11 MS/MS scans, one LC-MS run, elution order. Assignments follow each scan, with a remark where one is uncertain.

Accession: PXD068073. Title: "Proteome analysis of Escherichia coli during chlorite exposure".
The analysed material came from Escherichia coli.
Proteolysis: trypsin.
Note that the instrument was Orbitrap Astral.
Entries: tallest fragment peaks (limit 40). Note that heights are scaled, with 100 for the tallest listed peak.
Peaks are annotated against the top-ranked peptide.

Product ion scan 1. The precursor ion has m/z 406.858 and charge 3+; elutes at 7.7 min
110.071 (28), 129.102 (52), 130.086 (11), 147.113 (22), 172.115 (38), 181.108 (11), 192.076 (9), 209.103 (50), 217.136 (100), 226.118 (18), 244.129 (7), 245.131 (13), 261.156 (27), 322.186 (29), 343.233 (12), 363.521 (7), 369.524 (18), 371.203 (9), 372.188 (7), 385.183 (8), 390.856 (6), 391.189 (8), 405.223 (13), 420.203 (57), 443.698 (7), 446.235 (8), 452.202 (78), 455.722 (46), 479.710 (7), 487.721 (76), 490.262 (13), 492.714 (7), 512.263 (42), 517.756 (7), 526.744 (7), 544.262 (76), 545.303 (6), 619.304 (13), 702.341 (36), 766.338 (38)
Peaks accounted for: 147.113 -> y1; 261.156 -> y2; 490.262 -> y4; 619.304 -> y5; 766.338 -> y6; 452.202 -> y7++; 487.721 -> y8++; 544.262 -> y9++; 245.131 -> b2; 479.710 -> b8++; 129.102 -> y1-H2O; 130.086 -> y1-NH3; 244.129 -> y2-NH3; 371.203 -> y3-H2O; 372.188 -> y3-NH3; 702.341 -> y6-CH4SO; 420.203 -> y7-CH4SO++; 455.722 -> y8-CH4SO++; 512.263 -> y9-CH4SO++; 217.136 -> a2; 181.108 -> internal-AH-CO; 209.103 -> internal-AH; 322.186 -> internal-LAH; 110.071 -> imm. H
Peptide call: MLAHM[Oxidation]ETQNK
Match probability: 0.99
PTMs: oxidation on M5
Molecular formula: C49H83N15O17S2
Calculated mass: 1217.5533 Da
Share of listed intensity explained: 83%
Protein match: Periplasmic chaperone Spy (spy, Q8XDZ4)
Taxon: Escherichia coli

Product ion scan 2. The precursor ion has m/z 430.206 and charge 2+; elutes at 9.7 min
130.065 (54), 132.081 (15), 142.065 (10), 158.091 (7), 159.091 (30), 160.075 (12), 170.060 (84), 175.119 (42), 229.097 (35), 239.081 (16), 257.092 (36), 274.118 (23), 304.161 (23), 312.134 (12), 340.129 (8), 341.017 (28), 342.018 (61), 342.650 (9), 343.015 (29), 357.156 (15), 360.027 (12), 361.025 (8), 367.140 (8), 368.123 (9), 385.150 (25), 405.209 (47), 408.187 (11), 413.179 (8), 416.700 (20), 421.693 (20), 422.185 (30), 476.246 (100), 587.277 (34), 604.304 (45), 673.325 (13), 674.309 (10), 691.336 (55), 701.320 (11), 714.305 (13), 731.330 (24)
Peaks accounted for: no assignments
Peptide call: none found

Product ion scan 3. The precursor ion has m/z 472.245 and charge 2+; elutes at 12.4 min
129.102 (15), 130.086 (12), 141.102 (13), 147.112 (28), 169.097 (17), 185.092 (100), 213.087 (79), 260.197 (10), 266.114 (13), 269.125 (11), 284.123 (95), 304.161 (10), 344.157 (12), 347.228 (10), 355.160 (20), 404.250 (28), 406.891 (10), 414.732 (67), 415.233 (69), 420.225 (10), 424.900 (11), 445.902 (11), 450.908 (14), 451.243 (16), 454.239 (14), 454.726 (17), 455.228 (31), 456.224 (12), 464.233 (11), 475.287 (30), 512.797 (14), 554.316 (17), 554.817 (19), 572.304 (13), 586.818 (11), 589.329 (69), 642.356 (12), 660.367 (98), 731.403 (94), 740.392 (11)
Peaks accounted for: 147.112 -> y1; 260.197 -> y2; 347.228 -> y3; 404.250 -> y4; 475.287 -> y5; 589.329 -> y6; 660.367 -> y7; 731.403 -> y8; 414.732 -> y9++; 213.087 -> b2; 284.123 -> b3; 355.160 -> b4; 129.102 -> y1-H2O; 130.086 -> y1-NH3; 572.304 -> y6-NH3; 642.356 -> y7-H2O; 266.114 -> b3-H2O; 185.092 -> a2; 141.102 -> internal-PA-CO; 169.097 -> internal-PA; 415.233 -> y9++ isotope
Peptide call: DPAANAGSLK
Match probability: 0.99
PTMs: none
Molecular formula: C39H66N12O15
Calculated mass: 942.4771 Da
Share of listed intensity explained: 77%
Protein match: Protein-methionine-sulfoxide reductase catalytic subunit MsrP (msrP, Q8XB74)
Taxon: Escherichia coli

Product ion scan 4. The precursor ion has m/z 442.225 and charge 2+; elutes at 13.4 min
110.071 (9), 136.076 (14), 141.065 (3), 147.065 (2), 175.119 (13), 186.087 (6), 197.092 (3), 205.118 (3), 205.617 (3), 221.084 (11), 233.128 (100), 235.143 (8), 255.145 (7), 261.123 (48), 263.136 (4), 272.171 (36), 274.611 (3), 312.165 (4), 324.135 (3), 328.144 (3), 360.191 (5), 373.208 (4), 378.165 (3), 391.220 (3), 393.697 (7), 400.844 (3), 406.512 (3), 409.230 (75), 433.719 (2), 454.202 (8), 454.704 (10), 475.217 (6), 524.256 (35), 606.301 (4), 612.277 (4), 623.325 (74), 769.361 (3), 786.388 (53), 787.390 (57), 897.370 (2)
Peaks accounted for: 175.119 -> y1; 272.171 -> y2; 409.230 -> y3; 524.256 -> y4; 623.325 -> y5; 312.165 -> y5++; 786.388 -> y6; 393.697 -> y6++; 261.123 -> b2; 360.191 -> b3; 475.217 -> b4; 612.277 -> b5; 255.145 -> y2-NH3; 391.220 -> y3-H2O; 606.301 -> y5-NH3; 769.361 -> y6-NH3; 233.128 -> a2; 378.165 -> internal-YVD; 110.071 -> imm. H; 136.076 -> imm. Y
Peptide call: PYVDHPR
Match probability: 0.99
PTMs: none
Molecular formula: C40H58N12O11
Calculated mass: 882.4348 Da
Share of listed intensity explained: 78%
Protein match: Protein-methionine-sulfoxide reductase catalytic subunit MsrP (msrP, P76342)
Taxon: Escherichia coli

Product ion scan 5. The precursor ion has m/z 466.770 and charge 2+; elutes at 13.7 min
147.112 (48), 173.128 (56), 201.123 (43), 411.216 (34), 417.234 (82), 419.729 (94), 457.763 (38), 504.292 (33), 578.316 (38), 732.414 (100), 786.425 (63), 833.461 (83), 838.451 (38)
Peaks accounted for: 147.112 -> y1; 732.414 -> y6; 833.461 -> y7; 417.234 -> y7++; 201.123 -> b2; 504.292 -> b4; 786.425 -> b7; 173.128 -> a2; 457.763 -> precursor-H2O++
Peptide call: VTFRPGQK
Match probability: 0.98
PTMs: none
Molecular formula: C42H69N13O11
Calculated mass: 931.5240 Da
Share of listed intensity explained: 73%
Protein match: Integration host factor subunit alpha (ihfA, P0A6X9)
Taxon: Escherichia coli

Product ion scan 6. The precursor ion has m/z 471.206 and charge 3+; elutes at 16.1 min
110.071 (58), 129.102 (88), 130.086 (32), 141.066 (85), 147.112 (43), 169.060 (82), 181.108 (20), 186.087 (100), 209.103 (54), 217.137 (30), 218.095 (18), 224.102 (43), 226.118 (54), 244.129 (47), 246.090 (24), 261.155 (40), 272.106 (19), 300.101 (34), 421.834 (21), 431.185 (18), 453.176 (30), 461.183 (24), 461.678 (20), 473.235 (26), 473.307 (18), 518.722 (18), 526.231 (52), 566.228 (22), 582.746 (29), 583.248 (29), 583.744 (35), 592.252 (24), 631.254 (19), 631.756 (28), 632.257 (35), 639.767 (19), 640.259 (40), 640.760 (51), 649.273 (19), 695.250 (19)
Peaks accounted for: 147.112 -> y1; 261.155 -> y2; 186.087 -> b2; 461.678 -> b8++; 129.102 -> y1-H2O; 130.086 -> y1-NH3; 244.129 -> y2-NH3; 473.235 -> y4-NH3; 169.060 -> b2-NH3; 300.101 -> b3-NH3; 110.071 -> imm. H
Peptide call: ANMLAHMETQNK, carrying an aluminium ion in place of three protons (+23.958 Da) at an undetermined site
Match probability: 0.40

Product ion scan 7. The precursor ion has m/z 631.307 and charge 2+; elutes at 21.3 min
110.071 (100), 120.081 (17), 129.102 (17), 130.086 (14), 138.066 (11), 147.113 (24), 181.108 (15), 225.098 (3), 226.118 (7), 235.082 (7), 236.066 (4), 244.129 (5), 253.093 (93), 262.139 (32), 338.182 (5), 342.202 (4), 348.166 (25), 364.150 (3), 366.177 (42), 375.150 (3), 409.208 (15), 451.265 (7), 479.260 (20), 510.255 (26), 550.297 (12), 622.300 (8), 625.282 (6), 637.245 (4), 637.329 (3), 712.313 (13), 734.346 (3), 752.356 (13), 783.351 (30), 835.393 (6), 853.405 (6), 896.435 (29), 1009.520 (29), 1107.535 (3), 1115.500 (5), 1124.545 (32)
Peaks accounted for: 147.113 -> y1; 262.139 -> y2; 409.208 -> y3; 510.255 -> y4; 625.282 -> y5; 712.313 -> y6; 783.351 -> y7; 896.435 -> y8; 1009.520 -> y9; 1124.545 -> y10; 253.093 -> b2; 366.177 -> b3; 479.260 -> b4; 550.297 -> b5; 637.329 -> b6; 752.356 -> b7; 853.405 -> b8; 1115.500 -> b10; 129.102 -> y1-H2O; 130.086 -> y1-NH3; 244.129 -> y2-H2O; 235.082 -> b2-H2O; 348.166 -> b3-H2O; 734.346 -> b7-H2O; 835.393 -> b8-H2O; 225.098 -> a2; 338.182 -> a3; 451.265 -> a4; 622.300 -> precursor-H2O++; 342.202 -> internal-DII; 364.150 -> internal-DTF; 375.150 -> internal-ASDT; 110.071 -> imm. H; 120.081 -> imm. F
Peptide call: HDIIASDTFDK
Match probability: 0.99
PTMs: none
Molecular formula: C55H84N14O20
Calculated mass: 1260.5986 Da
Share of listed intensity explained: 94%
Protein match: Periplasmic chaperone Spy (spy, Q8XDZ4)
Taxon: Escherichia coli

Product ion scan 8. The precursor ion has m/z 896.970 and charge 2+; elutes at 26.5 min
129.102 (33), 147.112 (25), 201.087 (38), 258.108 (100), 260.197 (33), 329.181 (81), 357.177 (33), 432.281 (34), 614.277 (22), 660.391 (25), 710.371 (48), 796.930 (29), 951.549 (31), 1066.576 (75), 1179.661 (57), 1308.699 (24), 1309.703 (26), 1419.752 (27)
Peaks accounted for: 147.112 -> y1; 260.197 -> y2; 432.281 -> y4; 660.391 -> y6; 951.549 -> y8; 1066.576 -> y9; 1179.661 -> y10; 1308.699 -> y11; 796.930 -> y14++; 201.087 -> b2; 258.108 -> b3; 357.177 -> b4; 614.277 -> b6; 129.102 -> y1-H2O; 710.371 -> y12-NH3++; 329.181 -> a4; 1309.703 -> y11 isotope
Peptide call: AEGVQEIDYKDIATLK
Match probability: 0.99
PTMs: none
Molecular formula: C79H129N19O28
Calculated mass: 1791.9254 Da
Share of listed intensity explained: 96%
Protein match: Small ribosomal subunit protein bS18 (rpsR, P0A7T9)
Taxon: Escherichia coli

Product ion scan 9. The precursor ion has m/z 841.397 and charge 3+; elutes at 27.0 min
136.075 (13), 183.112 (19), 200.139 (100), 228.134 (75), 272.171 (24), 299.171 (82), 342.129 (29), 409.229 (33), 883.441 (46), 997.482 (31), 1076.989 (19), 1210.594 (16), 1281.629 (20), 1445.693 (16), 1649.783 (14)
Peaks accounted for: 272.171 -> y2; 409.229 -> y3; 883.441 -> y7; 997.482 -> y8; 1210.594 -> y10; 1281.629 -> y11; 1076.989 -> y18++; 228.134 -> b2; 299.171 -> b3; 200.139 -> a2; 342.129 -> internal-PDE; 136.075 -> imm. Y
Peptide call: NLAAPDEYGFYANVNPYVDHPR
Match probability: 0.90
PTMs: none
Molecular formula: C115H160N30O35
Calculated mass: 2521.1662 Da
Share of listed intensity explained: 91%
Protein match: Protein-methionine-sulfoxide reductase catalytic subunit MsrP (msrP, P76342)
Taxon: Escherichia coli

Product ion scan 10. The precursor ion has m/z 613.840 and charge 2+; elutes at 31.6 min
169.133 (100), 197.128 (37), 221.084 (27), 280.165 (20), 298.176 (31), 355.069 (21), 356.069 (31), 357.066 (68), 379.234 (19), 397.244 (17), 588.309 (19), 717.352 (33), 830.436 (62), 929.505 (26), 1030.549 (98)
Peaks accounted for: 588.309 -> y5; 717.352 -> y6; 830.436 -> y7; 929.505 -> y8; 1030.549 -> y9; 197.128 -> b2; 298.176 -> b3; 397.244 -> b4; 280.165 -> b3-H2O; 379.234 -> b4-H2O; 169.133 -> a2
Peptide call: PVTVIEVEANR
Match probability: 0.99
PTMs: none
Molecular formula: C53H91N15O18
Calculated mass: 1225.6667 Da
Share of listed intensity explained: 76%
Protein match: Large ribosomal subunit protein uL3 (rplC, P60440)
Taxon: Escherichia coli

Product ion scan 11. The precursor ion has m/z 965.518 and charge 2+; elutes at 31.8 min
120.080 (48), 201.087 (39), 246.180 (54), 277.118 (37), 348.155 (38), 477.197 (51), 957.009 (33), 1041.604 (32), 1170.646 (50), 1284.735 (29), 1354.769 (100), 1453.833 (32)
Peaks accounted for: 246.180 -> y2; 1041.604 -> y9; 1170.646 -> y10; 1354.769 -> y12; 1453.833 -> y13; 201.087 -> b2; 348.155 -> b3; 477.197 -> b4; 957.009 -> precursor-NH3++; 277.118 -> internal-FE; 120.080 -> imm. F
Peptide call: EAFEVALENVRPTVEVK
Match probability: 0.90
PTMs: none
Molecular formula: C86H140N22O28
Calculated mass: 1929.0207 Da
Share of listed intensity explained: 95%
Protein match: Small ribosomal subunit protein uS7 (rpsG, P66607)
Taxon: Escherichia coli